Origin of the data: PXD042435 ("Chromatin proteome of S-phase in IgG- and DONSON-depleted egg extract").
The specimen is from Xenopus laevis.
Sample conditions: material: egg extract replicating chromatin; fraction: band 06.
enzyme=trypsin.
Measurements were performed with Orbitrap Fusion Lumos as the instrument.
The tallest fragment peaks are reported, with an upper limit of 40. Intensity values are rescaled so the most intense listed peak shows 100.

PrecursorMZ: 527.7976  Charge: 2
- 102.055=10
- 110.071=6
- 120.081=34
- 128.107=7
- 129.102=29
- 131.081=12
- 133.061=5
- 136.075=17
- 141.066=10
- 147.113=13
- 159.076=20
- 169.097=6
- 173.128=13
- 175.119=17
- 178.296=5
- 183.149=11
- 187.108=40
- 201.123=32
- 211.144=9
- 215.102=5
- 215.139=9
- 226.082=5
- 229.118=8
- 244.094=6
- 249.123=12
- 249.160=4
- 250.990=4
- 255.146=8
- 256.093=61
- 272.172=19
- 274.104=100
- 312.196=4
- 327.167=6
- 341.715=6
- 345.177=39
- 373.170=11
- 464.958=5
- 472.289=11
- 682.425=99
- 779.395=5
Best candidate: ASDVPLTVPR (prob. 99%)
PTMs: none | Monoisotopic mass: 1053.5819 Da | Bond coverage: 6 of 9 | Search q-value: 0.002
Matched peaks: {"274.104": "b3", "682.425": "y6", "256.093": "b3-H2O", "187.108": "internal DV-CO", "345.177": "a4", "201.123": "internal TV", "159.076": "b2", "272.172": "y2", "175.119": "y1", "173.128": "internal TV-CO", "131.081": "a2", "183.149": "internal PL-CO", "373.170": "b4", "472.289": "y4", "141.066": "b2-H2O", "211.144": "internal PL", "215.139": "internal LT", "255.146": "y2-NH3", "341.715": "y6++", "215.102": "internal DV"}